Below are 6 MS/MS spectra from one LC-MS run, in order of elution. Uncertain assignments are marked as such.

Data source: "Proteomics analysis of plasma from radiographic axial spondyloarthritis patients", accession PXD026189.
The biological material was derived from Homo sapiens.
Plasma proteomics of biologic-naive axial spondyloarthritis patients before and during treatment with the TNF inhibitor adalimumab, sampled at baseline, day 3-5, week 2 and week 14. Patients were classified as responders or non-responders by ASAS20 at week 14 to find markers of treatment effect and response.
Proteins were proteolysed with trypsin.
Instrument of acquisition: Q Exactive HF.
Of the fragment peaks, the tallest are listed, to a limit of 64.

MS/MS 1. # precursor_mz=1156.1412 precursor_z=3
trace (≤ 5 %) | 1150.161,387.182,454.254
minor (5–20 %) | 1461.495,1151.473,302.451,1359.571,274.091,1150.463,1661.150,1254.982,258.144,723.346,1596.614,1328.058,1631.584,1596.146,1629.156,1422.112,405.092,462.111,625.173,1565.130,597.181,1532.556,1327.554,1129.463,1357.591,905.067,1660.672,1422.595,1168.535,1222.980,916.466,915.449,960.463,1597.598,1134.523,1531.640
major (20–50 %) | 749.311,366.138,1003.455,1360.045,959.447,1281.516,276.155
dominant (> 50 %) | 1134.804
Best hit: C[+57.0215]N[-17.0265]M[+15.9949]GYEYSERGDAVC[+57.0215]TESGWRPLPSC[+57.0215]EEK
ID confidence: 40%
Fragment ions:
1134.804  parent-CH4SO(3+)
749.311  y6
1003.455  y17(2+)
959.447  y8
276.155  y2
1461.495  b12
1359.571  b23(2+)
1150.463  parent-NH3(3+)
258.144  y2-H2O
723.346  y12(2+)
1631.584  b14
1596.146  b27(2+)
405.092  b3
462.111  b4
625.173  b5
597.181  a5
1532.556  b13
1660.672  b28(2+)
1531.640  b26(2+)
387.182  y3-H2O

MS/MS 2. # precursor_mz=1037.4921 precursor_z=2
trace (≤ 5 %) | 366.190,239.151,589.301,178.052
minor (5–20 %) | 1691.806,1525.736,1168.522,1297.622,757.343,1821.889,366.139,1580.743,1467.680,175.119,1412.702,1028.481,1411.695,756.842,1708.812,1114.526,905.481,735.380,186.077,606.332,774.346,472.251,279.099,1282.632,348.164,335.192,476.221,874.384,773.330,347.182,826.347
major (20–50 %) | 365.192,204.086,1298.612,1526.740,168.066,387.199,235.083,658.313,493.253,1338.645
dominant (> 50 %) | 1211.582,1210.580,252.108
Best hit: NHLQLEGLFFTN[+0.9840]GEHTSK via the M+1 peak
ID confidence: 90%
Calculated mass: 2071.9963 Da | Matched intensity: 43% | Cleavages seen: 11 of 17 | Protein's organism: Homo sapiens | Residues the ladder does not order: N1-H2, G7-L8, G13-E14, T16-K18
Fragment ions:
252.108  b2
365.192  b3
235.083  b2-NH3
658.313  y6
493.253  b4
1338.645  y12
1691.806  y15-NH3
1168.522  y10
1821.889  y16
1580.743  y14
1467.680  y13
1028.481  parent-NH3(2+)
1708.812  y15
905.481  b8
735.380  b6
606.332  b5
472.251  y4
348.164  b3-NH3
335.192  y3
476.221  b4-NH3
874.384  y8
773.330  y7
347.182  b3-H2O
589.301  b5-NH3

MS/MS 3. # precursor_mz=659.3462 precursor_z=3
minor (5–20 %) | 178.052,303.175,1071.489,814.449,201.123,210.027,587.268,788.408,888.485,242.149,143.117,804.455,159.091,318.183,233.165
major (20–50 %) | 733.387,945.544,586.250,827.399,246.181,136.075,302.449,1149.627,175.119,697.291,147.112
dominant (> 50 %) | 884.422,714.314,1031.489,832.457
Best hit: KVEGTAFVIFGIQD[-18.0106]GEQR
ID confidence: 50%
Competing matches: KVEGTAFVIFGIQDGE[-18.0106]QR (35%)
Protein's organism: Homo sapiens
Fragment ions (best match):
884.422  y8
714.314  y6
1031.489  y9
832.457  b8
733.387  b7
945.544  b9
586.250  y5
827.399  y7
1149.627  b11
175.119  y1
697.291  y6-NH3
303.175  y2
814.449  b8-H2O
242.149  internal IQ
804.455  a8
318.183  internal AFV

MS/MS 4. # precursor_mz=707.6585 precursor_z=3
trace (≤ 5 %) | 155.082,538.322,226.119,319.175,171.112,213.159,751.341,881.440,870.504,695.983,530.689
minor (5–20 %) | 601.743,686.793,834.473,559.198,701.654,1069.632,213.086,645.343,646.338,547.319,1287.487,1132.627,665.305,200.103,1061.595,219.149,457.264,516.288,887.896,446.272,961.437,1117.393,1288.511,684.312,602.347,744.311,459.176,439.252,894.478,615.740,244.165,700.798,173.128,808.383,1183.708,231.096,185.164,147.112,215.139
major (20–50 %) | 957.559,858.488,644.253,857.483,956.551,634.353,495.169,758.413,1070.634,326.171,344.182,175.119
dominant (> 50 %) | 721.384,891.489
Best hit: AGAFC[+57.0215]LSEDAGLGISSTASLR and a calcium ion in place of two protons (+37.947 Da), position not fixed by the fragments
ID confidence: 90%
Fragment ions:
721.384  y7
891.489  y9
634.353  y6
175.119  y1
834.473  y8
701.654  parent-H2O(3+)
547.319  y5
1287.487  b13
1132.627  y12
200.103  b3
1061.595  y11
887.896  y17(2+)
446.272  y4
961.437  y18(2+)
1117.393  b11
751.341  y15(2+)

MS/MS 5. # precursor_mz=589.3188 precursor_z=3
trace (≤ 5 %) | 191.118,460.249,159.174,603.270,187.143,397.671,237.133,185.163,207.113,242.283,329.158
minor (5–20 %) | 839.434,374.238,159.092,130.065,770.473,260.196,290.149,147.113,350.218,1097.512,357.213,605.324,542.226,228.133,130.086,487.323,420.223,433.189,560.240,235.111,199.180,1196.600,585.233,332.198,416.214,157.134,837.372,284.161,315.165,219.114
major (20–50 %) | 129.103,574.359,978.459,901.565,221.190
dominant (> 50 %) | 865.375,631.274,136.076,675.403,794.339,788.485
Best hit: M[+15.9949]VE[-18.0106]TTAYALLTSLNLK
ID confidence: 35%
Competing matches: M[+15.9949]VETT[-18.0106]AYALLTSLNLK (25%); M[+15.9949]VET[-18.0106]TAYALLTSLNLK (25%)
Protein's organism: Homo sapiens
Fragment ions (best match):
865.375  b8
631.274  b6
136.076  immonium Y
675.403  y6
794.339  b7
788.485  y7
129.103  y1-H2O
574.359  y5
978.459  b9
901.565  y8
374.238  y3
770.473  y7-H2O
260.196  y2
147.113  y1
357.213  y3-NH3
542.226  b5-H2O
228.133  internal LN
130.086  y1-NH3
487.323  y4
560.240  b5
416.214  internal TSLN
315.165  internal SLN
219.114  a2

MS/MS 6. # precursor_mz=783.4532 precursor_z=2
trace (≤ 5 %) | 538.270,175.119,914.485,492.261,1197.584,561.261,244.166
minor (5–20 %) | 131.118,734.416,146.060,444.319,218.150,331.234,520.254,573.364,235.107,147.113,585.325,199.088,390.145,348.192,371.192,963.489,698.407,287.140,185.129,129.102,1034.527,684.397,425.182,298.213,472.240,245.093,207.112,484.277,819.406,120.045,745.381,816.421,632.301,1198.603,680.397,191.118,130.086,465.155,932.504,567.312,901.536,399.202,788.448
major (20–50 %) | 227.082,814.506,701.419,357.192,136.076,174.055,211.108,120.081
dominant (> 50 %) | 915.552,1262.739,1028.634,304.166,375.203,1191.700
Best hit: LW[+3.9949]AYLTIQELLAK
ID confidence: 90%
Calculated mass: 1564.8865 Da | Matched intensity: 67% | Cleavages seen: 11 of 12 | Protein's organism: Homo sapiens | Residues the ladder does not order: L1-W2
Fragment ions:
915.552  y8
1262.739  y11
1028.634  y9
304.166  b2
375.203  b3
1191.700  y10
814.506  y7
701.419  y6
357.192  b3-H2O
136.076  immonium Y
444.319  y4
218.150  y2
331.234  y3
520.254  b4-H2O
573.364  y5
235.107  internal AY
147.113  y1
348.192  internal AYL
371.192  internal IQE
185.129  internal LA
129.102  y1-H2O
684.397  y6-NH3
425.182  internal W[+3.9949]AY
298.213  internal LLA
472.240  internal TIQE
207.112  internal AY-CO
484.277  internal IQEL
130.086  y1-NH3
538.270  b4